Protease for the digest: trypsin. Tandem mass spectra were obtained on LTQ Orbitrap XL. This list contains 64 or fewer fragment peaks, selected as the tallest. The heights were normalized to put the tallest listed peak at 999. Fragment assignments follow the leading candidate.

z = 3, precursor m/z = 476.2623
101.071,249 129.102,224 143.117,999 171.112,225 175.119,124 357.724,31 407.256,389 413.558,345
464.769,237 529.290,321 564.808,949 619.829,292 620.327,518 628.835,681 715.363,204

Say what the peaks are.
Q immonium at 101.071, a2 at 143.117, b2 at 171.112, y1 at 175.119, y6++ at 357.724, y7++ at 407.256, y8++ at 464.769, y9++ at 529.290, y10++ at 564.808, y11-H2O++ at 619.829, y11-NH3++ at 620.327, y11++ at 628.835

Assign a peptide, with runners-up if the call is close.
1. GLQAEDVVAVNRR (secure, 99%)

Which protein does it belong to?
Cold-shock protein (PP_1209, Q88NJ8), residues 185 to 197.

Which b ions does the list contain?
b2.